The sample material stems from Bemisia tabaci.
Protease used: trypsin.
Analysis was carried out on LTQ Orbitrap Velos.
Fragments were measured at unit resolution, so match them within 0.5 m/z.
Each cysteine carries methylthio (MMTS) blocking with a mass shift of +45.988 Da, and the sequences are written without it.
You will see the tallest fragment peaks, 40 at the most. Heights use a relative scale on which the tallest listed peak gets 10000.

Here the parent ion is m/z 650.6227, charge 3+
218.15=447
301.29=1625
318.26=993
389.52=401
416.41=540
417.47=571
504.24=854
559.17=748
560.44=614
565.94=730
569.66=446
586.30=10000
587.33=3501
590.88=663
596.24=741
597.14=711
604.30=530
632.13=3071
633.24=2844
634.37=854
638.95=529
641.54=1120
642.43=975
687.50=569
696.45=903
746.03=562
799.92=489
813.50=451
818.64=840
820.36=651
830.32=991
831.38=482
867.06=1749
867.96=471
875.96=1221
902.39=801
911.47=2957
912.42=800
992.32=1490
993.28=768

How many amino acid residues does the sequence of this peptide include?
It contains 19 residues.

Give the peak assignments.
218.15 = y2 +AK | 604.30 = y6 | 820.36 = y8 +SE | 992.32 = y10 +GD | 596.24 = y12++ +AK | 632.13 = y13++ +A | 696.45 = y14++ +E | 818.64 = y16++ +ED | 875.96 = y17++ +D | 911.47 = y18++ +A | 559.17 = b5 | 830.32 = b8 +EAA | 565.94 = b11++ +KGD | 586.30 = y6-H2O | 867.06 = b17++ or y17-H2O++ | 902.39 = b18++ or y18-H2O++ | 587.33 = y6-H2O iso1 | 831.38 = b8 iso1 | 993.28 = y10 iso1

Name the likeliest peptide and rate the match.
#1 KADEDEAAKGDSEAEGEAK: 99%

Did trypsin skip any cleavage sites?
The peptide has 2, after K1 and K9.

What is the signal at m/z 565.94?
m/z 565.94 = b11++; the first 11 residues (KADEDEAAKGD), charge 2+.